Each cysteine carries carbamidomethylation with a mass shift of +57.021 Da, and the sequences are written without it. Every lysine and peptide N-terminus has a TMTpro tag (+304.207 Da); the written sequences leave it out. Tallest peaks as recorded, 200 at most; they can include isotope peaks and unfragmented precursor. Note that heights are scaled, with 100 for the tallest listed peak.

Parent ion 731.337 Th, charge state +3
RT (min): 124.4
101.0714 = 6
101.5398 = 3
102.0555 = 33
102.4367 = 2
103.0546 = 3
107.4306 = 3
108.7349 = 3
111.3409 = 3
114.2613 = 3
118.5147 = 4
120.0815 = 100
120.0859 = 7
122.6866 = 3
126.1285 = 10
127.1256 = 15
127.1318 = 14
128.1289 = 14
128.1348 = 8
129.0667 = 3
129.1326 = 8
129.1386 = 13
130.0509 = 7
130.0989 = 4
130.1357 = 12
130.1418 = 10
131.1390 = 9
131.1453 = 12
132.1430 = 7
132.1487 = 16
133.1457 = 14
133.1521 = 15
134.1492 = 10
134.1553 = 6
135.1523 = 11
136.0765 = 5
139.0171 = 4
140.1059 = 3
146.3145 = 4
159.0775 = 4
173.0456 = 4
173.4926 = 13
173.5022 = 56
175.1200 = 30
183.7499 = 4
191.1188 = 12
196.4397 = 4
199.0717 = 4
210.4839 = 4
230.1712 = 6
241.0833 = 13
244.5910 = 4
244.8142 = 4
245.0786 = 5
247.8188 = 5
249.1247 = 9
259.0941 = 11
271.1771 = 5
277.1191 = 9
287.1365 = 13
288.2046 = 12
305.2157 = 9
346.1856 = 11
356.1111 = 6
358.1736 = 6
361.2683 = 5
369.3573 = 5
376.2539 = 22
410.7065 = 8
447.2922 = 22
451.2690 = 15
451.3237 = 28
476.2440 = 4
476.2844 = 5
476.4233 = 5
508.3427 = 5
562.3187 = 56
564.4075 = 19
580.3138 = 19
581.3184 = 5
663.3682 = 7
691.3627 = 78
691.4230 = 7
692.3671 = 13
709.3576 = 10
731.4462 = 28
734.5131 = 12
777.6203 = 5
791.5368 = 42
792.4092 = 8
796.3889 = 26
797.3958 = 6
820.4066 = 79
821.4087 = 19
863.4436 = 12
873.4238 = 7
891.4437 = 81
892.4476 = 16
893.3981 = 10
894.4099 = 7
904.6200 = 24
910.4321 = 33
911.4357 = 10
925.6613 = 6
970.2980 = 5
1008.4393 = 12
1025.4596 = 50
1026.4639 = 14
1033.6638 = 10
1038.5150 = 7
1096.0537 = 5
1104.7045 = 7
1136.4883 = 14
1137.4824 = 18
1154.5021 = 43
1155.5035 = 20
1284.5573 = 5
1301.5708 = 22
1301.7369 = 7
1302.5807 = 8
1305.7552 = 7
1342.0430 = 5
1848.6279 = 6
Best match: AADEEAFEDNSEEYIR, probability 0.99
Modifications: only the fixed ones
Chemical formula: C87[13C]7H139N21[15N]2O37
Monoisotopic mass: 2190.9878 Da
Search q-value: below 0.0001
Residues the ladder does not order: none
Marked peaks:
120.0815: F immonium
891.4437: b6
820.4066: b5
691.3627: b4
562.3187: b3
1025.4596: y8
1154.5021: y9
910.4321: y7
102.0555: E immonium
175.1200: y1
796.3889: y6
1301.5708: y10
447.2922: b2
376.2539: b1
1155.5035: y9 iso1
821.4087: b5 iso1
580.3138: y4
1137.4824: y9-NH3
132.1487: reporter ion
892.4476: b6 iso1
451.2690: y3
127.1256: reporter ion
133.1521: reporter ion
133.1457: reporter ion
1026.4639: y8 iso1
127.1318: reporter ion
128.1289: reporter ion
1136.4883: y9-H2O
129.1386: reporter ion
692.3671: b4 iso1
241.0833: internal EE-H2O
1008.4393: y8-NH3
130.1357: reporter ion
863.4436: a6
131.1453: reporter ion
288.2046: y2
135.1523: reporter ion
259.0941: internal EE
130.1418: reporter ion
709.3576: y5
134.1492: reporter ion
126.1285: reporter ion
893.3981: y7-NH3
911.4357: y7 iso1
131.1390: reporter ion
277.1191: internal FE
305.2157: cleaved tag
249.1247: internal FE-CO
792.4092: a5
129.1326: reporter ion
128.1348: reporter ion
1302.5807: y10 iso1
663.3682: a4
1038.5150: b7
132.1430: reporter ion
797.3958: y6 iso1
134.1553: reporter ion
245.0786: internal DE
1284.5573: y10-NH3
581.3184: y4 iso1
271.1771: y2-NH3
136.0765: Y immonium

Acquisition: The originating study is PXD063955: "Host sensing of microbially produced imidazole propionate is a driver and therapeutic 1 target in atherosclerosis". Derived from Mus musculus. Cells lysed in 2% SDS/TCEP buffer with protease and phosphatase inhibitors, boiled, clarified; protein digested and analysed by LC-MS/MS on an Orbitrap Fusion, likely isobaric-labelled multiplexes with peptide fractions. The proteins were cleaved with trypsin. Data were collected with HCD fragmentation on Orbitrap Fusion.